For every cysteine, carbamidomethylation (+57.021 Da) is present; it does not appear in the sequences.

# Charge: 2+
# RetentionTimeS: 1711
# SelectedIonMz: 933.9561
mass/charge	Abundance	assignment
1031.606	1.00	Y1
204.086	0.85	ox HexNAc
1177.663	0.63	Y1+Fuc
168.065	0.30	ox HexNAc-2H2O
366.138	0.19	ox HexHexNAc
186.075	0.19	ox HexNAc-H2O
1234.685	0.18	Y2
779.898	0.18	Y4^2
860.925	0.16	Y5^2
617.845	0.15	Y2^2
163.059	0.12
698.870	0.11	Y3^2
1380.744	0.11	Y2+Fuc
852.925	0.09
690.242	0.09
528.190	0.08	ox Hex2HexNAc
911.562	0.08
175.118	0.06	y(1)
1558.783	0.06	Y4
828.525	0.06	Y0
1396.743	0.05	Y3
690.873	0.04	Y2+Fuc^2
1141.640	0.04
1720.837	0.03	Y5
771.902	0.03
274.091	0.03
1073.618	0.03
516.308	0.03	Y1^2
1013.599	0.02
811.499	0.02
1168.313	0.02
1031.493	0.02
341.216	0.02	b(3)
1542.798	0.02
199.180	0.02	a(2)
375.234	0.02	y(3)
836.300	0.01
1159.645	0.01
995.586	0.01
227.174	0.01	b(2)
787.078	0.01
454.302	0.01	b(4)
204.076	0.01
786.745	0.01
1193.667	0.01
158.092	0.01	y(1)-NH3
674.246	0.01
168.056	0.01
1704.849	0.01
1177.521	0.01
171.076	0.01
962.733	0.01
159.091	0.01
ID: LLN[+1038.3751]LTVR
Conf.: good, 90%
Precursor mass error: -0.2 ppm; Share of listed intensity explained: 85%; Cleavages seen: 4 of 6; Precursor neutral mass: 1865.898 Da; Stretches of unproven order: T5-V6

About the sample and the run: The sample was digested using trypsin. Frag. method: HCD.